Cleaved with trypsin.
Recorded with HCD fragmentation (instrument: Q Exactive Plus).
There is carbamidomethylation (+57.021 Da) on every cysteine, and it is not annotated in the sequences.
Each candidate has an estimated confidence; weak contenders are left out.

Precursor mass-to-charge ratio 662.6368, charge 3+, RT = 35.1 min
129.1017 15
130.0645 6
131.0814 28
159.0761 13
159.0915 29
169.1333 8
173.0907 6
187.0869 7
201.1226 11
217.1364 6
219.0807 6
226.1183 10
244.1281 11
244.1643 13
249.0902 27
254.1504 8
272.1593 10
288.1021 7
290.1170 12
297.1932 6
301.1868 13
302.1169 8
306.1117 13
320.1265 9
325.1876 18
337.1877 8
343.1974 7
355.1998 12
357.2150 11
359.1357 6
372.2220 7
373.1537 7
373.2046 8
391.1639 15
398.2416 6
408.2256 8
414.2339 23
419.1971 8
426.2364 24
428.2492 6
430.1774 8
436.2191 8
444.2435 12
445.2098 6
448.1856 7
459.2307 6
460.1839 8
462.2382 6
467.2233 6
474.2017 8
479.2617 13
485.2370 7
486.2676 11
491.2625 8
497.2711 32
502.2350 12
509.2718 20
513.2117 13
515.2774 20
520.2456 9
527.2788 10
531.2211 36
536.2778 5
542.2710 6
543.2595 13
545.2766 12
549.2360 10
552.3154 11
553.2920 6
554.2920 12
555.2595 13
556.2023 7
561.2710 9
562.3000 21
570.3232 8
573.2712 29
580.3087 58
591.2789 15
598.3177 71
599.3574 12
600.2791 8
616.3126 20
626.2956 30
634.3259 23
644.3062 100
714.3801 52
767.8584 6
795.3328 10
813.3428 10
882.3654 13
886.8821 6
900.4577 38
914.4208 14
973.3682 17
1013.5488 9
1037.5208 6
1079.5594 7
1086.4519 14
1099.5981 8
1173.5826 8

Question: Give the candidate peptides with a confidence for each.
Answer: SASDDHTVCLWDINAGPK
Confidence in the match: confident
Other contenders: none

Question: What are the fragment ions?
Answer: 714.3801 is y7+, 900.4577 is y8+, 159.0915 is imm(W), 131.0814 is a2+, 973.3682 is b9+, 129.1017 is y1-H2O+, 1086.4519 is b10+, 914.4208 is y16++, 159.0761 is b2+, 244.1643 is y2+, 301.1868 is y3+, 599.3574 is y6+, 355.1998 is y4-NH3+, 486.2676 is y5+, 813.3428 is b8+, 795.3328 is b8-H2O+, 226.1183 is int. AGP, 1013.5488 is y9+, 1173.5826 is y10+, 372.2220 is y4+

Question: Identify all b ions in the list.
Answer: b2, b8, b9 and b10.